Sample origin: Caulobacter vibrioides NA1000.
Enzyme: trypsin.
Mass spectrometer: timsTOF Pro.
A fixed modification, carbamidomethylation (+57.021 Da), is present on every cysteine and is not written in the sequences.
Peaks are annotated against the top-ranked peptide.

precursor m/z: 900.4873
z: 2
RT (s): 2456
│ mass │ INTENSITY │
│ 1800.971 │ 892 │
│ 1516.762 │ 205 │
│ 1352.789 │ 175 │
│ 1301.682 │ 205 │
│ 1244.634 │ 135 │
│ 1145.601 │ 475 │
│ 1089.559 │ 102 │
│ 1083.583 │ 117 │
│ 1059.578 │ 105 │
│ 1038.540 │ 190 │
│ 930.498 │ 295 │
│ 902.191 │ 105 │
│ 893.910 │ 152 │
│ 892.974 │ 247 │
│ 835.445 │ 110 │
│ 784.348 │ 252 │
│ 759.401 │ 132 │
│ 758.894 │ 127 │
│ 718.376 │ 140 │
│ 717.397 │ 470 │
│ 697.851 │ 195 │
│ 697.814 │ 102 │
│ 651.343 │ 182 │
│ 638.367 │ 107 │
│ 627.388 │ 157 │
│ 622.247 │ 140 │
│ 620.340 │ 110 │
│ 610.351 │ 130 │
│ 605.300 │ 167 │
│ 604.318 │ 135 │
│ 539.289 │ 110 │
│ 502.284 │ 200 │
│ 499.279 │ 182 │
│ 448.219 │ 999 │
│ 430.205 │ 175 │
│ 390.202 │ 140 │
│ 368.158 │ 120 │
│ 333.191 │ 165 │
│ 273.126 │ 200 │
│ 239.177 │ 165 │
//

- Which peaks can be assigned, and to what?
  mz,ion
333.191,y2
430.205,y3-H2O
448.219,y3
499.279,b5
539.289,b6-NH3
604.318,y5
651.343,y12^2+
717.397,y6
758.894,y14^2+
759.401,y14^2+ 13C
930.498,y8
1083.583,b11
1145.601,y10
1301.682,y12
1516.762,y14

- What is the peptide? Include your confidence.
  ALVSQGVSQNVLGVDWK
Confidence: confident, 99%

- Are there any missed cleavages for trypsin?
  No, none.

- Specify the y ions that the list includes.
  y2, y3, y5, y6, y8, y10, y12 and y14.